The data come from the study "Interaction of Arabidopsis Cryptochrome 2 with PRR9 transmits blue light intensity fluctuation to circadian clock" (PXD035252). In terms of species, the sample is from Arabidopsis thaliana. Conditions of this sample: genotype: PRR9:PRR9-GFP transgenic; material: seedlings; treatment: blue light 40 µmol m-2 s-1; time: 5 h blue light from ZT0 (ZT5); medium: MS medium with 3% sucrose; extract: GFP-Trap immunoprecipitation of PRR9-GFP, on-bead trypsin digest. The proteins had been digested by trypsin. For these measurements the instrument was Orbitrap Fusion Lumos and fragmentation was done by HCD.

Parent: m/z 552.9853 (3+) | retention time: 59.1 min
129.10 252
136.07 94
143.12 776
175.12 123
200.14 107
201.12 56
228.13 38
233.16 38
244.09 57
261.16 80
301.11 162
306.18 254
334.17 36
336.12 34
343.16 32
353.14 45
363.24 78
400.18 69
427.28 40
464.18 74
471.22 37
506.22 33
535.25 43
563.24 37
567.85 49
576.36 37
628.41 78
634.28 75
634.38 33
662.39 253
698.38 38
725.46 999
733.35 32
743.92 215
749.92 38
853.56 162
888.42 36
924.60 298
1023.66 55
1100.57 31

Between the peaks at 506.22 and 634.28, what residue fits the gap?
Gap 128.06: glutamine (Q), residue mass 128.06.

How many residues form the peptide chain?
15 amino acid residues.

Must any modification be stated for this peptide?
Yes (carbamidomethylation on the N-terminus).

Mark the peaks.
mz,ion
175.12,y1
628.41,y6
725.46,y7
363.24,y7^2
853.56,y8
427.28,y8^2
924.60,y9
1023.66,y10
576.36,y11^2
662.39,y13^2
743.92,y14^2
334.17,b2
506.22,b4
634.28,b5
733.35,b6
567.85,y11-NH3^2
143.12,a1
306.18,a2
200.14,int. AK
228.13,int. QV
244.09,int. DQ
301.11,int. GDQ
336.12,int. YGD
343.16,int. DQV
400.18,int. GDQV
464.18,int. YGDQ
136.07,imm. Y

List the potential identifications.
[+57.0215]-IYGDQVAKPGAIIVR (very likely)

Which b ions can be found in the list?
b2, b4, b5 and b6.

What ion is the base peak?
m/z 725.46, ion y7, the last 7 residues (PGAIIVR), charge 1+.

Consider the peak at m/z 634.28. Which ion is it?
Assignment for m/z 634.28: b5, i.e. the first 5 residues (IYGDQ), charge 1+.

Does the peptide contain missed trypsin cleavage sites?
None.